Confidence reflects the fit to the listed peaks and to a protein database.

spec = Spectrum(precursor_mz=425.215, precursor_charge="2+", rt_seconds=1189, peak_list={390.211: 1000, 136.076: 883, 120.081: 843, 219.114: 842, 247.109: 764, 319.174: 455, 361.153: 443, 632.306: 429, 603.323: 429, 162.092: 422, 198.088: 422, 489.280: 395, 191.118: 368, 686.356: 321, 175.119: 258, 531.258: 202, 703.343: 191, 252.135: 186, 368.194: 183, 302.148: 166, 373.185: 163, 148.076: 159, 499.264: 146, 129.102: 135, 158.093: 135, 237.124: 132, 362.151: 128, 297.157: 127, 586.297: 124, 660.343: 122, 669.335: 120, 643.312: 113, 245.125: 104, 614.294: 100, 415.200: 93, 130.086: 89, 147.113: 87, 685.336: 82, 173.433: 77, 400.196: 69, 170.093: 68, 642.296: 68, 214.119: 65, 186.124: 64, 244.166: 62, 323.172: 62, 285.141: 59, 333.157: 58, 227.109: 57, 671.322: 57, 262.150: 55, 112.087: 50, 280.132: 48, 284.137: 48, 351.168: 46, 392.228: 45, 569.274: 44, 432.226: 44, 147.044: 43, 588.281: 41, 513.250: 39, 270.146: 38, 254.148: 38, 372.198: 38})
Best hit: [+26.0157]-YGNVAGSR
ID confidence: good
PTMs: an acetaldehyde adduct on the N-terminus
Monoisotopic mass: 848.4141 Da
Share of listed intensity explained: 58%
Cleavages seen: 7 of 7
Protein match: UDP-N-acetylglucosamine 4,6-dehydratase (pseB, D5RFG3)
Protein's organism: Fusobacterium nucleatum
Stretches of unproven order: none
Fragment assignments:
ion	m/z
Imm-R-NH3	112.087
Imm-Y	136.076
y1-NH3	158.093
a1	162.092
y1	175.119
NV-CO internal	186.124
NV internal	214.119
a2	219.114
y2-NH3	245.125
b2	247.109
y2	262.150
y3-NH3	302.148
y3	319.174
a3	333.157
b3	361.153
y4-H2O	372.198
y4-NH3	373.185
y4	390.211
y5	489.280
b5-H2O	513.250
b5	531.258
y6-NH3	586.297
b6	588.281
y6	603.323
y7-NH3	643.312
y7	660.343

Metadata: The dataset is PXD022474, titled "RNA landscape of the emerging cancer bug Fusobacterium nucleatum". Sample from Fusobacterium nucleatum subsp. nucleatum ATCC 23726. Sample conditions: strain: ATCC 23726. The proteins were cleaved with trypsin. Acquired on Orbitrap Fusion with HCD.